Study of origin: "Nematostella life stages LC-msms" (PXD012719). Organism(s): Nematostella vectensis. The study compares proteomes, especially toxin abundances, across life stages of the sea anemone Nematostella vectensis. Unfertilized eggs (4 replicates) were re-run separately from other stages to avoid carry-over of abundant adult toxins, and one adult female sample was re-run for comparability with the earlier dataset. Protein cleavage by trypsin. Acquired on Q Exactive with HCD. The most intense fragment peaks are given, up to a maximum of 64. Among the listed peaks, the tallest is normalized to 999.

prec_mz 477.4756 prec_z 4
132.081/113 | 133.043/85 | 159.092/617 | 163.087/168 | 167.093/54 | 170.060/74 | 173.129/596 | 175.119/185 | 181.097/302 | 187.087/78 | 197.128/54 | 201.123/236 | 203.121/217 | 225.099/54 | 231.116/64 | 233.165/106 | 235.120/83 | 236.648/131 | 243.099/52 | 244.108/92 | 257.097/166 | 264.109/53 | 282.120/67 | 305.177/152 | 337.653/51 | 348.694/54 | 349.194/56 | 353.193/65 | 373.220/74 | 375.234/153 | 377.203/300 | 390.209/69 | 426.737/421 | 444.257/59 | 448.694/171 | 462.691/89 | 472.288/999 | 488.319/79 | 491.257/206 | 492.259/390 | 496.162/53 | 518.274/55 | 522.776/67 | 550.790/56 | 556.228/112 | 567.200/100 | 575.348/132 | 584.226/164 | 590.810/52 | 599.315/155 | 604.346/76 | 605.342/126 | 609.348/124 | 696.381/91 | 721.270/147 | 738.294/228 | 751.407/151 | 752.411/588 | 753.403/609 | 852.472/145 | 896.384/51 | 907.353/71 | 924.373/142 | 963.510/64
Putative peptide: C[+57.0215]GTH[+57.0215]APGWMVGSHPSLR (confidence 55%); [+57.0215]-C[+57.0215]GTHAPGWMVGSHPSLR (confidence 15%)
The doubt is over which residue is modified.
Precursor neutral mass: 1905.873 Da
What each peak is, taking the likeliest candidate:
- 472.29: y4
- 159.09: immonium W
- 753.40: y7
- 173.13: internal SL-CO
- 426.74: y8++
- 492.26: y9++
- 377.20: y7++
- 201.12: internal SL
- 738.29: b7
- 203.12: internal MV-CO
- 175.12: y1
- 257.10: b4++
- 584.23: b5
- 375.23: y3
- 305.18: y5++
- 852.47: y8
- 924.37: b8
- 236.65: y4++
- 609.35: y5
- 556.23: a5
- 244.11: internal GW
- 696.38: y6
- 462.69: b8++
- 133.04: a1
- 235.12: internal HP
- 282.12: internal GSH
- 231.12: internal MV
- 225.10: internal SH
- 348.69: y6++
- 264.11: internal GSH-H2O
- 896.38: a8